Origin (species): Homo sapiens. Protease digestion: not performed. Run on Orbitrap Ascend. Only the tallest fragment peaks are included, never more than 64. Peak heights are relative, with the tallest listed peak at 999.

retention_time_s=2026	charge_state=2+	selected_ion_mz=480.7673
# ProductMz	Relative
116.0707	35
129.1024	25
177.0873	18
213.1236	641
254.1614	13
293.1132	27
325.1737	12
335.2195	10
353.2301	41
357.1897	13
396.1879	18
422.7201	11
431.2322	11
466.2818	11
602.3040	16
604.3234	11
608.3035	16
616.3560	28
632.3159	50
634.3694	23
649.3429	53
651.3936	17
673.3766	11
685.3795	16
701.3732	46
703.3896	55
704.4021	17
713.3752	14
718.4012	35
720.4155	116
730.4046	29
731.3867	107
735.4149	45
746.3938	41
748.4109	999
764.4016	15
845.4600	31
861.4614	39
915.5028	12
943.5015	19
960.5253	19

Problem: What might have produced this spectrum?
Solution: VPRPPSNPP
ID confidence: firm
Not ruled out: none

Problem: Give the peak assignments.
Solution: 748.4109 -> b7, 213.1236 -> y2, 720.4155 -> a7, 731.3867 -> b7-NH3, 649.3429 -> int. PRPPSN, 353.2301 -> b3, 746.3938 -> y7-H2O, 861.4614 -> y8, 116.0707 -> y1, 845.4600 -> b8, 730.4046 -> b7-H2O, 616.3560 -> b6-H2O, 634.3694 -> b6, 960.5253 -> precursor, 396.1879 -> y4-H2O, 608.3035 -> y6, 764.4016 -> y7, 254.1614 -> int. PR, 431.2322 -> y8(2+), 422.7201 -> y8-NH3(2+), 335.2195 -> b3-H2O

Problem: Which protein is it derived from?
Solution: E3 ubiquitin ligase TRAF3IP2 (TRAF3IP2, O43734), residues 387 to 395.

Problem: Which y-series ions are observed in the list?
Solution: y1, y2, y6, y7 and y8.

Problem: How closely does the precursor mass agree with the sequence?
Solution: Error +1.2 ppm vs. calculated m/z 480.7667.

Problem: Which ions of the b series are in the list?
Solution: b3, b6, b7 and b8.